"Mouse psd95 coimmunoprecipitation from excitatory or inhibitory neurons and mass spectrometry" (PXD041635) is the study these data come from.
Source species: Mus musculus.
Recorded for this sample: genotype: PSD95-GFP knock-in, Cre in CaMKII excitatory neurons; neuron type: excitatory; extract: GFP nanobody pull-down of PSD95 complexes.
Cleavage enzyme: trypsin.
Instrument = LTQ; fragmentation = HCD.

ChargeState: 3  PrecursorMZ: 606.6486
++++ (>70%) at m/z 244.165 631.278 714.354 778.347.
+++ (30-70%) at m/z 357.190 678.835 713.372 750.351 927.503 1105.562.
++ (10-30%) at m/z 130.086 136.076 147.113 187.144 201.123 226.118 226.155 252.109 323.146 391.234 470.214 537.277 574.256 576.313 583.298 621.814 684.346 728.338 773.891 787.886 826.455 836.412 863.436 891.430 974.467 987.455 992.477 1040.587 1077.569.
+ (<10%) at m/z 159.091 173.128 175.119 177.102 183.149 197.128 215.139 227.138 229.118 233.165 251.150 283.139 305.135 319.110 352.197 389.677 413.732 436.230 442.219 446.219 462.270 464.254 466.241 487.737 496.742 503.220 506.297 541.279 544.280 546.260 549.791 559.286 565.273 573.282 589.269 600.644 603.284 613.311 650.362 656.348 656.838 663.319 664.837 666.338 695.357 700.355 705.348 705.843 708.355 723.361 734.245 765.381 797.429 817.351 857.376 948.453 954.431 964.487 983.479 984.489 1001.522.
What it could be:
* DRGSSAGFLTLHNAFPK - 99%
Mods: none | Calculated monoisotopic mass: 1816.9220 Da | Error: +1.1 ppm | Matched intensity: 77% | Backbone bonds with an ion: 12 of 16 | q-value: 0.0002
Marked peaks: {"778.347": "b8", "244.165": "y2", "714.354": "b14^2", "631.278": "b7", "678.835": "b13^2", "713.372": "y6", "927.503": "y8", "1105.562": "b11", "750.351": "a8", "357.190": "y6^2", "891.430": "b9", "826.455": "y7", "470.214": "int(HNAF)", "576.313": "y5", "226.155": "y2-H2O", "147.113": "y1", "787.886": "b15^2", "992.477": "b10", "621.814": "b12^2", "974.467": "b10-H2O", "1077.569": "a11", "863.436": "a9", "323.146": "int(HNA)", "252.109": "int(HN)", "391.234": "y3", "130.086": "y1-NH3", "836.412": "b16^2", "1040.587": "y9", "574.256": "b6", "187.144": "int(LT-CO)", "436.230": "int(LHNA)", "496.742": "b10^2", "251.150": "int(LH)", "413.732": "y7^2", "487.737": "b10-H2O^2", "462.270": "y4", "466.241": "int(TLHN)", "464.254": "y8^2", "603.284": "a7", "705.843": "b14-NH3^2", "215.139": "int(LT)", "546.260": "a6", "503.220": "b5", "227.138": "y2-NH3", "705.348": "b14-H2O^2", "600.644": "precursor-H2O^3", "352.197": "int(TLH)", "389.677": "b8^2", "197.128": "int(LT-H2O)", "446.219": "b9^2", "544.280": "b11-H2O^2", "559.286": "y5-NH3", "964.487": "a10"}